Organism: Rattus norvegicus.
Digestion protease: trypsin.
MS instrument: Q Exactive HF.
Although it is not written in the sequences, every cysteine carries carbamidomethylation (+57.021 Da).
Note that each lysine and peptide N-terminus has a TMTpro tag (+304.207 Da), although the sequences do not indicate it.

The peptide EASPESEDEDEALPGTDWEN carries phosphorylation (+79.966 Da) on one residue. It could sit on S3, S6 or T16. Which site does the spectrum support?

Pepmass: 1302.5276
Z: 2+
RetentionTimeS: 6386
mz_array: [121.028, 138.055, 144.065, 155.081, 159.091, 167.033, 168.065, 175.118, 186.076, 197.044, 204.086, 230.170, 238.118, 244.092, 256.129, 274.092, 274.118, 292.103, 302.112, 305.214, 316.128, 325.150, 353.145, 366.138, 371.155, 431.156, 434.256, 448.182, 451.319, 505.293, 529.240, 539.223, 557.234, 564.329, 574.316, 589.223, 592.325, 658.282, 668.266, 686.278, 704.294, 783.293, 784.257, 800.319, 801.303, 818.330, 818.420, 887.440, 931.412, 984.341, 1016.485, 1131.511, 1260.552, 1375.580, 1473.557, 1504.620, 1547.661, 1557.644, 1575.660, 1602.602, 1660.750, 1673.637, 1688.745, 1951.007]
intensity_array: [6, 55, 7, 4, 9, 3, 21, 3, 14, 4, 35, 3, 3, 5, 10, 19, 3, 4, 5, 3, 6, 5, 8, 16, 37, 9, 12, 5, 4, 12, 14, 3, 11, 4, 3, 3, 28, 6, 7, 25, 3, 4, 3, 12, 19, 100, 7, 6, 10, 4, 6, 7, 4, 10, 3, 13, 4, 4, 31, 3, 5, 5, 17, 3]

The signal assigned to b3 at 592.325 and b5 at 818.420 is compatible with S6 and not with S3. Evidence: y7 at 818.330, y8 at 931.412 and b12 at 1673.637. Fits S6. Does not fit T16. The site is S6, and the peptide is written EASPES(ph)EDEDEALPGTDWEN.

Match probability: 99%
Assignments:
int(PG): 155.081
immonium W: 159.091
int(ASP-H2O): 238.118
y2-H2O: 244.092
int(ASP): 256.129
int(DW-CO): 274.118
int(DW): 302.112
intact tag: 305.214
int(WE): 316.128
int(PGTD): 371.155
y3-NH3: 431.156
b1: 434.256
y3: 448.182
b2: 505.293
int(PGTDW): 557.234
a3: 564.329
b3-H2O: 574.316
b3: 592.325
int(PGTDWE): 686.278
y7-H2O: 800.319
y7-NH3: 801.303
y7: 818.330
b5: 818.420
b6-H3PO4: 887.440
y8: 931.412
b7-H3PO4: 1016.485
b9-H3PO4: 1260.552
b10: 1473.557
b11-H3PO4: 1504.620
b12-H3PO4: 1575.660
b11: 1602.602
b12: 1673.637
b13-H3PO4: 1688.745